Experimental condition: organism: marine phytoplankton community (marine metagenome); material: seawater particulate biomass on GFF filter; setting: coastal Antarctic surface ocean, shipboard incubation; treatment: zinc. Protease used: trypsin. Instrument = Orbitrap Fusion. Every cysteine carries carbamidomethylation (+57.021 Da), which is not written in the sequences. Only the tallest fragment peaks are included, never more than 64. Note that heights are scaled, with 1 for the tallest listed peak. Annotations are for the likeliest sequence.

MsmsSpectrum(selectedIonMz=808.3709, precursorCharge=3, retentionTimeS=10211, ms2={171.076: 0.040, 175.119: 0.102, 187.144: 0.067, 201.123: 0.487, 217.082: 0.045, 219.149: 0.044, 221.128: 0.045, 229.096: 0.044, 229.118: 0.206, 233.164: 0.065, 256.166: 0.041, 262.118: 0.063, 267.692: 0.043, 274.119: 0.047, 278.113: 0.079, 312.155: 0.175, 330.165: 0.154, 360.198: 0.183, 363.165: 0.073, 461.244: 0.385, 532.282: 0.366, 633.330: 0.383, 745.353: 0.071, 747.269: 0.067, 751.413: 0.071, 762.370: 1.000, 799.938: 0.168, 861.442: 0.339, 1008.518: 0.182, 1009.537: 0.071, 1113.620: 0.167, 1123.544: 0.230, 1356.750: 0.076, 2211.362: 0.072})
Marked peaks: 175.119 = y1 | 360.198 = y3 | 461.244 = y4 | 532.282 = y5 | 633.330 = y6 | 762.370 = y7 | 861.442 = y8 | 1008.518 = y9 | 1123.544 = y10 | 229.118 = b2 | 330.165 = b3 | 745.353 = y7-NH3 | 312.155 = b3-H2O | 201.123 = a2 | 217.082 = internal-TD | 262.118 = internal-FN | 278.113 = internal-NY | 363.165 = internal-TFN
Potential peptides:
1. DITFNYASTDTADFVETATANR [very high, 99%]
Modifications: none
Share of listed intensity explained: 80%
Backbone bonds with an ion: 11 of 21
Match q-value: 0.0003
Precursor neutral mass: 2422.091 Da